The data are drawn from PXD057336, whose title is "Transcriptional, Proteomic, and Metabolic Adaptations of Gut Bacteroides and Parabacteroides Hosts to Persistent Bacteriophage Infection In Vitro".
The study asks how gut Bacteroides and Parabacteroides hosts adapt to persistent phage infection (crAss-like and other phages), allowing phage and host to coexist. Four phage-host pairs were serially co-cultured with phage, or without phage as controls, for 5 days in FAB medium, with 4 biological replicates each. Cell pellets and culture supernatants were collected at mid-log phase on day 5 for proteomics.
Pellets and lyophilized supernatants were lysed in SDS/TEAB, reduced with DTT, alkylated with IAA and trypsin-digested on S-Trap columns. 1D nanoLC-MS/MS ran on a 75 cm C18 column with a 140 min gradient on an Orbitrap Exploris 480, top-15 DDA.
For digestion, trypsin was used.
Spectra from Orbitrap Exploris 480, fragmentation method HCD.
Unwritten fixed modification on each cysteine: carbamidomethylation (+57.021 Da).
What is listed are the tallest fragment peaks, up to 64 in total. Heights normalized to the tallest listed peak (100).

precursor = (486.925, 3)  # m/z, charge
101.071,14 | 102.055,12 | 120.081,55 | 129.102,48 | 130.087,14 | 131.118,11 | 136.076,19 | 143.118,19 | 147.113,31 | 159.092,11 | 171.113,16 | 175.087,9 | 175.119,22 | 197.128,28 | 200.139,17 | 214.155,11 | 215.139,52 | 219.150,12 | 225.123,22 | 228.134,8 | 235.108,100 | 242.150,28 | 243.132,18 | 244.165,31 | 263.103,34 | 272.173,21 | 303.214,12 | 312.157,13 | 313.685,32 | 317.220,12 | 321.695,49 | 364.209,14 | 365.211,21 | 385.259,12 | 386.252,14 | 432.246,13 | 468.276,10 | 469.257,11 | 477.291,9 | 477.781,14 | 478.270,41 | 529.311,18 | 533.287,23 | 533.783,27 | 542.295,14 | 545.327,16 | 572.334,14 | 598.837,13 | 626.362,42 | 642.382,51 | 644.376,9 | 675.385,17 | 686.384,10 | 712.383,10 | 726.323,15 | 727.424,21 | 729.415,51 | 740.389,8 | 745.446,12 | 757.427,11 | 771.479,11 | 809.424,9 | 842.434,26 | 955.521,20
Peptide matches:
- DFLQLDTPPEKR (confidence 99%)
Mods: none
Elemental formula: C65H103N17O21
Monoisotopic mass: 1457.7514 Da
Explained intensity: 35%
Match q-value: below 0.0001
Precursor neutral mass: 1457.753 Da
Stretches of unproven order: D1-F2, P9-E10
Fragment assignments: a2 (235.108), imm. F (120.081), y5 (626.362), b2 (263.103), y5^2 (313.685), y9-NH3^2 (533.783), y7 (842.434), y9-H2O^2 (533.287), y1 (175.119), y8 (955.521), y4 (529.311), y6^2 (364.209), y9^2 (542.295), imm. Q (101.071), y10^2 (598.837), y2 (303.214), imm. E (102.055), y8-H2O^2 (469.257)